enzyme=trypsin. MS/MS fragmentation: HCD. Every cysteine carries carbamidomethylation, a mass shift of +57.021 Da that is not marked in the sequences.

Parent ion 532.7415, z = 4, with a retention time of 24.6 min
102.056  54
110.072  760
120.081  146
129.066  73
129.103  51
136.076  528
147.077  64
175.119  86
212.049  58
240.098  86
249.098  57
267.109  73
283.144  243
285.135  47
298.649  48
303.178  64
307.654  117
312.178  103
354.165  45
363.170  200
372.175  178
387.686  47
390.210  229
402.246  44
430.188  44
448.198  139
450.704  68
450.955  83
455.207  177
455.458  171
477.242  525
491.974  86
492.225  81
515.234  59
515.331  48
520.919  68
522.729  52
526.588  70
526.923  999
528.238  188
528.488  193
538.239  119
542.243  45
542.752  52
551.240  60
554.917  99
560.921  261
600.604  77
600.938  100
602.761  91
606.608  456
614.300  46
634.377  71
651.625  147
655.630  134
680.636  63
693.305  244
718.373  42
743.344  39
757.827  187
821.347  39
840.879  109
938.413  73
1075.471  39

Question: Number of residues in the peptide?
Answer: Its length is 17 residues.

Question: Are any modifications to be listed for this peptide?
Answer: Nope.

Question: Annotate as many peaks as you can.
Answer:
110.072 immonium H
136.076 immonium Y
477.242 y5
606.608 y15^3+
560.921 y14^3+
693.305 b10^2+
283.144 a2
390.210 y4
363.170 y7-H2O^2+
528.488 precursor-NH3^4+
528.238 precursor-H2O^4+
757.827 b11^2+
372.175 y7^2+
455.207 y15^4+
455.458 y15^4+ M+1
120.081 immonium F
448.198 b3
655.630 y16^3+
307.654 y6^2+
840.879 y14^2+
175.119 y1
491.974 y16^4+
492.225 y16^4+ M+1
129.066 int. AG
267.109 int. EH
303.178 y3
551.240 b12^3+
515.234 y13^3+
249.098 int. EH-H2O
102.056 immonium E
542.752 b8^2+
522.729 y9^2+
298.649 y6-H2O^2+
285.135 int. FH
614.300 y6
430.188 b3-H2O
743.344 y7

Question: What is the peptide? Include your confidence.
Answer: YFHHDRLDWDEHSSAGR
Probability correct: 0.99